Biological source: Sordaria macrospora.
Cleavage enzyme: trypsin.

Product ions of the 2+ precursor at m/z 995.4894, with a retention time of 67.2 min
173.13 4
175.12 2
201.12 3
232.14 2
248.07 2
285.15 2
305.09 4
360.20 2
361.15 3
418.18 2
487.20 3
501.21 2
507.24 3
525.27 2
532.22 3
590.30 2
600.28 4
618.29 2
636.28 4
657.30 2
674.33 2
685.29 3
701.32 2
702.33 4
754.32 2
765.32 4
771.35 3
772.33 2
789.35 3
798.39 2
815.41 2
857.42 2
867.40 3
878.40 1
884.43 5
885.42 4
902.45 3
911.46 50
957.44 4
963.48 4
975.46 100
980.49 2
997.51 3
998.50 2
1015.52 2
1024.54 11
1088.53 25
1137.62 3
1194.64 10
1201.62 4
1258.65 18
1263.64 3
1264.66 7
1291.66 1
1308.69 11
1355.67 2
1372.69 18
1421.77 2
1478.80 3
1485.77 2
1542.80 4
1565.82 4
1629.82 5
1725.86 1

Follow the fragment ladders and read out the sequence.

The precursor at m/z 995.4894, charge 2+, has a neutral mass of 1988.964 Da.

With water plus a proton (19.018) as the starting point, the y ladder from the C-terminus reads:
y1 175.12: +156.10 = R
y2 232.14: +57.02 = G
y3 360.20: +128.06 = Q
y4 507.24: +147.04 = M(+15.99)
y5 636.28: +129.04 = E
y6 765.32: +129.04 = E
y7 878.40: +113.08 = L/I
y8 975.46: +97.06 = P
y9 1088.53: +113.07 = L/I
y10 1201.62: +113.09 = L/I
y11 1258.65: +57.03 = G
y12 1372.69: +114.04 = N
y13 1485.77: +113.08 = L/I
y14 1542.80: +57.03 = G
y15 1629.82: +87.02 = S
Whole peptide (MH+) minus the last y ion: 360.15 = an unread stretch

Take a proton (1.007) as the start and read the b series from the N-terminus:
b2 201.12: +200.11 = a gap, perhaps L/I + S, or T + V
b3 361.15: +160.03 = C(+57.02)
b ion 618.29: +257.14 = a gap, perhaps E + K, or R + T
b ion 789.35: +171.06 = a gap, perhaps G + N
b ion 902.45: +113.10 = L/I
b ion 1015.52: +113.07 = L/I

Partial sequence: [200.11]C(cam)SGLNGLLPLEEM(ox)QGR. L is written for L/I.

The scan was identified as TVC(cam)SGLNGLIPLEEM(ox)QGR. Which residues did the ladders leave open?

200.11 Da is TV, whose residues add up to 200.116.
The whole peptide comes to 1988.966 Da, against 1988.964 measured.

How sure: almost certain, 99%
Peak annotations: a2 (173.13); y1 (175.12); b2 (201.12); y2 (232.14); int. C(cam)S (248.07); int. GLN (285.15); int. C(cam)SG (305.09); y3 (360.20); b3 (361.15); int. C(cam)SGL (418.18); b5-H2O (487.20); y4 (507.24); a6 (590.30); b6-H2O (600.28); b6 (618.29); y5 (636.28); y6-CH4SO (701.32); y6 (765.32); b8-H2O (771.35); b8-NH3 (772.33); b8 (789.35); y7 (878.40); b9-H2O (884.43); b9-NH3 (885.42); b9 (902.45); y8-CH4SO (911.46); y8-H2O (957.44); y8 (975.46); b10-H2O (997.51); b10-NH3 (998.50); b10 (1015.52); y9-CH4SO (1024.54); y9 (1088.53); y10-CH4SO (1137.62); y11-CH4SO (1194.64); y10 (1201.62); y11 (1258.65); y12-CH4SO (1308.69); y12-NH3 (1355.67); y12 (1372.69); y13-CH4SO (1421.77); y14-CH4SO (1478.80); y13 (1485.77); y14 (1542.80); y15-CH4SO (1565.82); y15 (1629.82); y16-CH4SO (1725.86)